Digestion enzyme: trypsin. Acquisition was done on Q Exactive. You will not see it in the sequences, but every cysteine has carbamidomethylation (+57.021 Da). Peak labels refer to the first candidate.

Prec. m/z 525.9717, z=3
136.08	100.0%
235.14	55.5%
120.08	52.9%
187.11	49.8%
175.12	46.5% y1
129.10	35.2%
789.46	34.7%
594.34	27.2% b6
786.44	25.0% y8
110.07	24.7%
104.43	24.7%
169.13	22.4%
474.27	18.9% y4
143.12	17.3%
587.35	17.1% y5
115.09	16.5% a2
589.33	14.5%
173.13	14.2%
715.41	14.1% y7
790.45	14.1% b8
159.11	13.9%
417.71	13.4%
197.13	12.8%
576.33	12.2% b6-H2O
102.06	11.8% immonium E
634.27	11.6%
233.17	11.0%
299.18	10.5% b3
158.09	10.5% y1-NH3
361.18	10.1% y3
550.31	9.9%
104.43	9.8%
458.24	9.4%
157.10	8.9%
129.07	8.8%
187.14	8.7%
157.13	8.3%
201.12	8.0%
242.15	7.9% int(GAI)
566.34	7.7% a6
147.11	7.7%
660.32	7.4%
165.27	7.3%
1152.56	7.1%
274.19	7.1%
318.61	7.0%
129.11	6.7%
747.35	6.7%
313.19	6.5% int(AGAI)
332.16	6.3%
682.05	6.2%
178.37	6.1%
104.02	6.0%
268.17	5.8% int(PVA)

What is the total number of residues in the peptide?
Residues: 16.

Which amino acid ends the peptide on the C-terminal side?
That is arginine (R).

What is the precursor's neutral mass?
Taking the proton mass 1.00728 off the m/z and then multiplying by 3 gives 1574.893 Da.

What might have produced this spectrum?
{"AARPPTPVAGAILGER": "confident"}

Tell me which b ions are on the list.
b3, b6 and b8.

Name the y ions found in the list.
y1, y3, y4, y5, y7 and y8.

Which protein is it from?
Glucose-6-phosphate isomerase (pgi, Q7WP01), residues 90 to 105.